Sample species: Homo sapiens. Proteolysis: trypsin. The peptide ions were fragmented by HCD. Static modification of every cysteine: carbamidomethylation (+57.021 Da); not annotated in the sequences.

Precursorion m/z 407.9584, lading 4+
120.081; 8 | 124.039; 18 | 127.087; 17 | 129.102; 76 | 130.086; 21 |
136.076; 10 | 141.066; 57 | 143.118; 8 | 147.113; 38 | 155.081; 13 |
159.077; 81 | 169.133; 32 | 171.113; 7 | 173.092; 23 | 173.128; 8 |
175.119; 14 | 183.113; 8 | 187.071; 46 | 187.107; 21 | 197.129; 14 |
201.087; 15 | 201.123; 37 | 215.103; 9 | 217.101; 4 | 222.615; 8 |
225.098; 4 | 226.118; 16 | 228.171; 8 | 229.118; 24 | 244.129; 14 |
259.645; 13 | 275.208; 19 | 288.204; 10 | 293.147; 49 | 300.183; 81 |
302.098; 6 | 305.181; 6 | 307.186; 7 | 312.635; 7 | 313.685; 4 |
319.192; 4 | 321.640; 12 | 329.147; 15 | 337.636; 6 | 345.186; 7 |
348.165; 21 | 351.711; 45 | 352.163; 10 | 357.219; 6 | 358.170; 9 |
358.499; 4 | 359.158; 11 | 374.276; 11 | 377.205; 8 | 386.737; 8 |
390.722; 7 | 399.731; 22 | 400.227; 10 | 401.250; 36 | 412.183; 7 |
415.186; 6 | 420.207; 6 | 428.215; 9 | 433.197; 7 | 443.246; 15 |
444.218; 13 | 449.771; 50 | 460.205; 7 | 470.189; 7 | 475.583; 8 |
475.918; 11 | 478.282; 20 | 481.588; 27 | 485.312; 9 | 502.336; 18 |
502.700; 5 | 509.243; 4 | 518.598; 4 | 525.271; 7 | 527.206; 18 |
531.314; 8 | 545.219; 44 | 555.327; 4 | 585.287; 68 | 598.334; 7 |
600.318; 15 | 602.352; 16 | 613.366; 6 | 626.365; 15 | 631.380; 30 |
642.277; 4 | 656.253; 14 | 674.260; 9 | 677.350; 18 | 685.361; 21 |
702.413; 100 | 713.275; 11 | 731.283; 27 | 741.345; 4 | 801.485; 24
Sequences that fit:
1. GEDKDEGPVAEQVKK [99%]
Cleavages seen: 13 of 14 | Protein: Ataxin-2-like protein (ATXN2L, Q8WWM7) | Position in protein: 642-656 | Species: Homo sapiens | Observed mass: 1627.804 Da
Peaks accounted for: internal GP-CO at 127.087 | y1-H2O at 129.102 | y1-NH3 at 130.086 | internal VA-CO at 143.118 | y1 at 147.113 | internal GP at 155.081 | a2 at 159.077 | internal PV-CO at 169.133 | internal VA at 171.113 | internal AE-CO at 173.092 | b2 at 187.071 | internal PV at 197.129 | internal AE at 201.087 | internal VK at 228.171 | internal DK at 244.129 | y2 at 275.208 | y8^3 at 300.183 | b3 at 302.098 | y5-H2O^2 at 307.186 | y9^3 at 319.192 | internal AEQ at 329.147 | b6^2 at 337.636 | y6^2 at 351.711 | internal DKD at 359.158 | y3 at 374.276 | y7^2 at 401.250 | b4-H2O at 412.183 | internal VAEQ at 428.215 | y12^3 at 443.246 | y8^2 at 449.771 | y9^2 at 478.282 | y13^3 at 481.588 | y4-NH3 at 485.312 | y4 at 502.336 | b5-H2O at 527.206 | b5 at 545.219 | y11^2 at 600.318 | y5-H2O at 613.366 | y5 at 631.380 | b6-H2O at 656.253 | b6 at 674.260 | y6 at 702.413 | b7-H2O at 713.275 | b7 at 731.283 | y7 at 801.485